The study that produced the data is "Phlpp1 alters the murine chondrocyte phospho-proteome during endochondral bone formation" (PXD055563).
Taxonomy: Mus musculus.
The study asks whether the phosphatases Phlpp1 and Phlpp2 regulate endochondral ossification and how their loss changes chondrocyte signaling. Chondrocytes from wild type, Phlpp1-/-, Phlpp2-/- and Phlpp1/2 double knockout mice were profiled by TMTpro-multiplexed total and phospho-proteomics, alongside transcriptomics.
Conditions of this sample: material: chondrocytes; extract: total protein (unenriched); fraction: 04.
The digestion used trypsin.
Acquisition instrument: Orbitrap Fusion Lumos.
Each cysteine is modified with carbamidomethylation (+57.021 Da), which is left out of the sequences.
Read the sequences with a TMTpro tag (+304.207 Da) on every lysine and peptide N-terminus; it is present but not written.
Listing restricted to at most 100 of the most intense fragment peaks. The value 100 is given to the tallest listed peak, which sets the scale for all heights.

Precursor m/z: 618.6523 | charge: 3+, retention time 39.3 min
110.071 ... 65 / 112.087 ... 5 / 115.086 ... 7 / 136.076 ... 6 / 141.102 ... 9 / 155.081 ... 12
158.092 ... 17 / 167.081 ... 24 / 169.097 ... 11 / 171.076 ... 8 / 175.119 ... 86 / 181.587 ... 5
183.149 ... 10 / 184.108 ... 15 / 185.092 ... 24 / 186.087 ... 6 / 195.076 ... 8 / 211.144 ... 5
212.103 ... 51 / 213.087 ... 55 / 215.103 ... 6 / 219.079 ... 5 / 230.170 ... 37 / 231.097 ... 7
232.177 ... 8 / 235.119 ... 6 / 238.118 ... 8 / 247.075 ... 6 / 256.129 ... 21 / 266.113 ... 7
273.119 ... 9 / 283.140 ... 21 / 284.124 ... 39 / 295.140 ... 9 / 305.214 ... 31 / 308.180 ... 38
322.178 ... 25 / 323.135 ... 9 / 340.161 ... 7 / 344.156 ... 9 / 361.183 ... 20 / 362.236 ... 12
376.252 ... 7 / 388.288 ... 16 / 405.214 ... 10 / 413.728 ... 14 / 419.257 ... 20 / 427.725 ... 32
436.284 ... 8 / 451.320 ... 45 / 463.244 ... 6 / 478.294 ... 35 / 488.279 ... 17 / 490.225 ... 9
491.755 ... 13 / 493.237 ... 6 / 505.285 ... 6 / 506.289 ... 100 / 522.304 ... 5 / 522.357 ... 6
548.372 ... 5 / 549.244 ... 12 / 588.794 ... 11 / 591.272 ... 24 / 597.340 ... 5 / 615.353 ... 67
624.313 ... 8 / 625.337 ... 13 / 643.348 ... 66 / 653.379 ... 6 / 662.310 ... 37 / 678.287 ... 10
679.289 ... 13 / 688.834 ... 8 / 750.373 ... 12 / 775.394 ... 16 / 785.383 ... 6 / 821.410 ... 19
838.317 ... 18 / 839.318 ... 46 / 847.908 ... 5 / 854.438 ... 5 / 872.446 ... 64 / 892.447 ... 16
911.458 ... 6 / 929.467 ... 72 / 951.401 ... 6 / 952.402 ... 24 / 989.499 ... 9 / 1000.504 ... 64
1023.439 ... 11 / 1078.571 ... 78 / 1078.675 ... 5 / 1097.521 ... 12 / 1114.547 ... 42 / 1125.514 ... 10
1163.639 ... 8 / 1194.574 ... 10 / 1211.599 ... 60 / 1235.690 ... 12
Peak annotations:
110.071  imm H
112.087  imm R-NH3
155.081  internal-GP
158.092  y1-NH3
175.119  y1
183.149  internal-PL-CO
184.108  internal-PN-CO
186.087  internal-NA
211.144  internal-PL
212.103  internal-PN
213.087  internal-TE-H2O
231.097  internal-TE
235.119  internal-HP
273.119  y2-NH3
283.140  internal-PNA
305.214  tag ion
322.178  b4²⁺
340.161  internal-PNAG
344.156  y3-NH3
361.183  y3
362.236  b1
419.257  b2
427.725  b6²⁺
463.244  b7²⁺
478.294  a3
488.279  b3-H2O
490.225  y4
491.755  b8²⁺
506.289  b3
591.272  y5
615.353  a4
625.337  b4-H2O
643.348  b4
662.310  y6
775.394  y7
854.438  b6
872.446  y8
911.458  y9-H2O
929.467  y9
1000.504  y10
1097.521  y11-NH3
1114.547  y11
1194.574  y12-NH3
1211.599  y12
Putative peptide: GGSHPNAGPLATEADR
Estimated probability: 99%
Modified residues: only the fixed ones; Chemical formula: C71[13C]7H125N23[15N]2O27; Backbone bonds with an ion: 14 of 15; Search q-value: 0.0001